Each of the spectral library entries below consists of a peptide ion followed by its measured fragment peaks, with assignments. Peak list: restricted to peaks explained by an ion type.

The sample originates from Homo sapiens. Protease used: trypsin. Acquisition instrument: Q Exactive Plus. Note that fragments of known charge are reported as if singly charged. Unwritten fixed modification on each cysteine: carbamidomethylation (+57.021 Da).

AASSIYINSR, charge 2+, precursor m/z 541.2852
115.087 : 217 <a2>,
136.075 : 30 <imm(Y)>,
143.081 : 275 <b2>,
159.076 : 20 <int AS>,
173.128 : 34 <int SI-CO>,
175.119 : 30 <y1>,
201.123 : 32 <int SI>,
212.102 : 29 <b3-H2O>,
230.113 : 91 <b3>,
262.150 : 20 <y2>,
270.143 : 68 <int SSI-H2O>,
288.156 : 16 <int SSI>,
299.135 : 112 <b4-H2O>,
317.145 : 24 <b4>,
376.192 : 118 <y3>,
383.215 : 52 <y6++>,
412.217 : 51 <b5-H2O>,
489.279 : 276 <y4>,
652.339 : 1000 <y5>,
765.425 : 269 <y6>,
852.456 : 173 <y7>,
939.484 : 313 <y8>
Confidence: confident, 99%

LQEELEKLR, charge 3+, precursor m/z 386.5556
102.055 : 35 <imm(E)>,
175.119 : 118 <y1>,
225.123 : 35 <b2-NH3>,
231.097 : 18 <int EE-CO>,
241.081 : 40 <int EE-H2O>,
242.149 : 42 <b2>,
259.091 : 21 <int EE>,
288.203 : 53 <y2>,
416.298 : 118 <y3>,
483.209 : 21 <b4-NH3>,
513.782 : 275 <y8-H2O++>,
527.330 : 19 <y4-H2O>,
545.343 : 117 <y4>,
658.424 : 145 <y5>,
769.458 : 49 <y6-H2O>,
787.467 : 115 <y6>,
898.498 : 355 <y7-H2O>,
916.508 : 177 <y7>,
1026.554 : 19 <y8-H2O>,
1027.543 : 1000 <y8-NH3>,
1044.567 : 177 <y8>,
1157.650 : 58 <precursor>
Confidence: fairly confident, 95%